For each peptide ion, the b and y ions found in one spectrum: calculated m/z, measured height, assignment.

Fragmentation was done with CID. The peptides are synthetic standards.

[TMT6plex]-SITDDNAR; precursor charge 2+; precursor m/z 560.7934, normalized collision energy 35
175.119	113	y1
246.156	31	y2
317.202	103	b1
346.154	21	y6 2+
360.199	834	y3
402.696	82	y7 2+
430.286	155	b2
475.226	855	y4
531.334	144	b3
590.253	31	y5
646.361	979	b4
691.301	113	y6
761.388	999	b5
804.385	93	y7
875.431	134	b6
946.468	206	b7

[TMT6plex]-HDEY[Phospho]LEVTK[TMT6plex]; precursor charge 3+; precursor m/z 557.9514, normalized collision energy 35
239.165	20	y2 2+
288.700	30	y3 2+
353.221	20	y4 2+
367.229	10	b1
376.276	490	y1
409.763	20	y5 2+
427.668	230	b4 2+
477.323	999	y2
482.256	20	b2
484.210	350	b5 2+
531.278	40	y6 2+
548.731	719	b6 2+
576.392	400	y3
598.265	599	b7 2+
611.299	20	b3
648.789	210	b8 2+
705.434	120	y4
854.328	70	b4
967.412	70	b5
1096.455	90	b6

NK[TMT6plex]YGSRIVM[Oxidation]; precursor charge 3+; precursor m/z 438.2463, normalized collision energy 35
166.053	311	y1
236.658	180	b2 2+
265.122	82	y2
311.173	33	y5 2+
318.189	802	b3 2+
339.684	65	y6 2+
346.700	131	b4 2+
378.206	49	y3
390.216	82	b5 2+
421.215	999	y7 2+
468.267	65	b6 2+
472.308	950	b2
524.809	213	b7 2+
534.307	82	y4
574.343	884	b8 2+
599.844	33	y8 2+
621.339	147	y5
635.371	33	b3
678.360	753	y6
841.424	131	y7

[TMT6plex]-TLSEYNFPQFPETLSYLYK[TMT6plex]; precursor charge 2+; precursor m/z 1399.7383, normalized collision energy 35
444.302	40	b2
531.334	60	b3
539.339	100	y2
652.423	90	y3
660.377	210	b4
815.486	80	y4
823.440	200	b5
857.966	10	y12 2+
902.518	170	y5
937.483	639	b6
1015.603	70	y6
1084.551	869	b7
1116.650	130	y7
1181.604	30	b8
1245.693	30	y8
1309.663	190	b9
1342.746	769	y9
1456.731	280	b10
1489.814	200	y10
1617.873	40	y11
1682.826	30	b12
1714.925	999	y12
1783.874	20	b13
1861.994	140	y13
1896.958	30	b14
1976.037	70	y14
1983.990	10	b15

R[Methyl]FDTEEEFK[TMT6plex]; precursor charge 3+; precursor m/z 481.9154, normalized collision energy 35
262.176	260	y2 2+
318.192	250	b2
326.697	80	y3 2+
332.158	50	b5 2+
376.276	759	y1
391.218	120	y4 2+
396.680	160	b6 2+
433.219	40	b3
455.740	160	y5 2+
461.201	999	b7 2+
506.263	30	y6 2+
523.344	619	y2
534.735	729	b8 2+
563.777	280	y7 2+
637.311	160	y8 2+
652.387	90	y3
663.310	220	b5
792.352	170	b6
921.395	260	b7

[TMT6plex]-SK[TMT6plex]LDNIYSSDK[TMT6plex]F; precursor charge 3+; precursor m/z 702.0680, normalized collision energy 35
317.202	10	b1
337.734	30	b2 2+
394.276	30	b3 2+
451.789	999	b4 2+
508.811	450	b5 2+
523.344	450	y2
565.353	360	b6 2+
601.816	10	y8 2+
638.371	120	y3
646.884	390	b7 2+
674.460	30	b2
690.400	100	b8 2+
715.872	10	y10 2+
725.403	160	y4
733.916	40	b9 2+
787.544	10	b3
791.430	699	b10 2+
812.435	370	y5
894.501	30	y11 2+
902.571	60	b4
975.498	709	y6
1016.614	30	b5
1088.583	40	y7
1129.698	30	b6
1202.625	280	y8
1292.761	10	b7
1317.652	20	y9
1581.852	10	b10

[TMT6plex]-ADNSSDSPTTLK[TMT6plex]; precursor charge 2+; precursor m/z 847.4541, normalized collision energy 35
301.207	30	b1
376.276	170	y1
416.234	210	b2
489.360	70	y2
530.277	50	b3
590.407	90	y3
617.309	40	b4
691.455	40	y4
704.341	40	b5
788.508	190	y5
819.368	999	b6
875.540	769	y6
906.400	90	b7
990.567	60	y7
1077.599	50	y8
1104.501	30	b9
1164.631	40	y9
1205.548	30	b10
1278.674	190	y10
1318.632	60	b11
1393.701	40	y11

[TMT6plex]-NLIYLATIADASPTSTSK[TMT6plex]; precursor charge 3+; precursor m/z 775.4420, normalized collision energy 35
376.276	150	y1
425.248	193	y6 2+
457.297	11	b2
463.308	172	y2
468.764	64	y7 2+
504.282	21	y8 2+
564.355	129	y3
570.381	86	b3
597.314	21	y10 2+
651.387	97	y4
653.856	32	y11 2+
733.445	86	b4
739.899	107	y13 2+
752.435	64	y5
846.529	75	b5
849.488	999	y6
917.566	161	b6
936.520	398	y7
1007.557	64	y8
1018.613	107	b7
1122.584	97	y9
1131.698	75	b8
1193.621	64	y10
1202.735	32	b9
1317.762	32	b10
1388.799	75	b11
1475.831	86	b12

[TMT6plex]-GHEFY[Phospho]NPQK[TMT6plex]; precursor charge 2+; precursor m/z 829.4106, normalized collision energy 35
287.192	110	b1
358.219	20	y4 2+
376.276	519	y1
424.251	310	b2
472.199	20	b5 2+
504.334	100	y2
529.221	10	b6 2+
553.293	490	b3
601.387	999	y3
641.776	30	b8 2+
686.318	150	y8 2+
700.362	290	b4
715.430	340	y4
943.391	220	b5
958.460	260	y5
1057.434	789	b6
1105.528	559	y6
1154.487	60	b7
1234.571	10	y7
1282.546	340	b8
1371.630	120	y8

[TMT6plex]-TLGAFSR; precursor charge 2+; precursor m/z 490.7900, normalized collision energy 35
175.119	290	y1
262.151	50	y2
331.218	300	b1
409.219	60	y3
444.302	220	b2
480.257	60	y4
501.323	230	b3
537.278	360	y5
572.361	999	b4
650.362	470	y6
719.429	949	b5
806.461	539	b6

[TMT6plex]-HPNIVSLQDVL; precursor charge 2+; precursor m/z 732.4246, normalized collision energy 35
346.197	10	y3
367.229	40	b1
395.742	20	b5 2+
439.258	20	b6 2+
474.256	20	y4
495.800	20	b7 2+
559.830	120	b8 2+
578.325	10	b3
587.340	10	y5
617.343	999	b9 2+
666.877	380	b10 2+
674.372	20	y6
691.409	50	b4
790.477	160	b5
877.509	30	b6
990.593	70	b7
1097.620	30	y10
1118.652	10	b8
1233.679	10	b9

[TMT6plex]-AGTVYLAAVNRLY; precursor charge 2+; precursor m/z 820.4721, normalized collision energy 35
301.207	90	b1
358.229	60	b2
368.211	10	y6 2+
451.266	20	y3
459.276	190	b3
460.272	50	y8 2+
541.803	20	y9 2+
558.345	270	b4
565.309	70	y4
591.338	10	y10 2+
641.861	10	y11 2+
664.378	130	y5
670.372	30	y12 2+
673.393	999	b11 2+
721.408	390	b5
729.935	450	b12 2+
735.415	170	y6
806.452	250	y7
834.492	220	b6
905.529	280	b7
919.536	180	y8
976.567	330	b8
1075.635	150	b9
1082.599	330	y9
1181.668	130	y10
1189.678	50	b10
1282.715	60	y11
1339.737	160	y12

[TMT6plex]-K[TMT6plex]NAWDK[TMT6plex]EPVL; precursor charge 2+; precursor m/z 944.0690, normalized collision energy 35
457.266	80	y4
537.311	50	b5 2+
587.428	80	b1
701.471	280	b2
715.940	210	b6 2+
772.508	80	b3
780.461	999	b7 2+
814.524	519	y5
828.987	230	b8 2+
878.522	270	b9 2+
929.551	30	y6
958.587	40	b4
1073.614	729	b5
1115.630	40	y7
1186.667	30	y8
1300.710	50	y9
1430.872	10	b6
1559.915	30	b7

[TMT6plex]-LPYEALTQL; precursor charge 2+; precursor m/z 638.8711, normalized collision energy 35
260.160	207	y2
343.254	310	b1
361.208	327	y3
440.307	69	b2
474.292	121	y4
545.329	86	y5
603.370	207	b3
674.372	103	y6
732.413	138	b4
803.450	379	b5
916.534	999	b6
934.488	224	y8
1017.582	706	b7
1145.640	52	b8